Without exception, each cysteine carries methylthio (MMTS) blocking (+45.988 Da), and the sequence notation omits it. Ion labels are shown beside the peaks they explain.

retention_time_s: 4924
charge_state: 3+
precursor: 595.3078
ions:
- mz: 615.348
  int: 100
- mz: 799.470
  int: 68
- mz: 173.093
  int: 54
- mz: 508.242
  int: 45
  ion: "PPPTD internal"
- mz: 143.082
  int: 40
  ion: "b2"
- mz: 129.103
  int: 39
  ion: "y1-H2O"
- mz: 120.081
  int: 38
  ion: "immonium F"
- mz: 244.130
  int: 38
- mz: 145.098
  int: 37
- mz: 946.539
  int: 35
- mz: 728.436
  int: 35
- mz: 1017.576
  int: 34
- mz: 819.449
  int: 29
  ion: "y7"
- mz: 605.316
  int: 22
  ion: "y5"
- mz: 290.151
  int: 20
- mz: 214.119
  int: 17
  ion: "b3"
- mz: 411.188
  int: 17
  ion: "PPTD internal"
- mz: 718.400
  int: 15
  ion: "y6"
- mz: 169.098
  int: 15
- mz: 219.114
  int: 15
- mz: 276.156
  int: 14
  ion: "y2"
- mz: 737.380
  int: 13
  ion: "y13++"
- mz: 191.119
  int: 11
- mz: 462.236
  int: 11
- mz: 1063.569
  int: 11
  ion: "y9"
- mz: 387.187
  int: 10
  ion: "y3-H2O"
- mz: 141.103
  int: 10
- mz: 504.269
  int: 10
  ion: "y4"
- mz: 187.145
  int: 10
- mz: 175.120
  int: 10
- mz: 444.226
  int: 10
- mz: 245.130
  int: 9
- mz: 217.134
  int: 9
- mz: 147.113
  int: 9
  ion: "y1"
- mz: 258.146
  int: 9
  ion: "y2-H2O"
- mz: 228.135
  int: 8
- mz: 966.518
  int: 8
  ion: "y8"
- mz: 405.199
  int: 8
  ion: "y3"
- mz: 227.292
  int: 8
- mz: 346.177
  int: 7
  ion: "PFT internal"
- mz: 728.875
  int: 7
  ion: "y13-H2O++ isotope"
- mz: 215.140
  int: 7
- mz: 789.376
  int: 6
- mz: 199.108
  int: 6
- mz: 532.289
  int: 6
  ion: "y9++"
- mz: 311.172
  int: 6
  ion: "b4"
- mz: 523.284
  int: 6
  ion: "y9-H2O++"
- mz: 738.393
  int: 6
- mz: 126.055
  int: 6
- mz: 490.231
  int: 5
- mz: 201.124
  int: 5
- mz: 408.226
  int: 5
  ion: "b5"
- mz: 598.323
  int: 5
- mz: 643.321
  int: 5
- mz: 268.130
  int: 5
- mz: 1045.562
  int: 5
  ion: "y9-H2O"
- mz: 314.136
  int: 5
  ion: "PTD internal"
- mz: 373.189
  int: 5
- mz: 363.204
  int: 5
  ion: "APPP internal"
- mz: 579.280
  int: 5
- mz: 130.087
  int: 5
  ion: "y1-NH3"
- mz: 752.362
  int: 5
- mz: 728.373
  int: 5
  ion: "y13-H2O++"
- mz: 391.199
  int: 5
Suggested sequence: AAAPPPTDPFTLTVEEK (firm)
Modifications: none
Formula: C81H126N18O27
Mass error: -1.3 ppm
Explained intensity: 40%
Bonds covered: 13 of 16
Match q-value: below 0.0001
Neutral mass: 1782.902 Da
Stretches of unproven order: P6-D8

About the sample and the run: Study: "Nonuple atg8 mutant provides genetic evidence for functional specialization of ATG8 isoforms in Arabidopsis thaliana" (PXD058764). Organism of origin: Arabidopsis thaliana. Recorded for this sample: strain: Col-0; material: seedlings, 7-day-old; extract: streptavidin pull-down of biotinylated proteins, on-bead trypsin digest. Proteins were subjected to digestion with trypsin. The peptide ions were fragmented by HCD; the mass spectrometer was Orbitrap Exploris 480.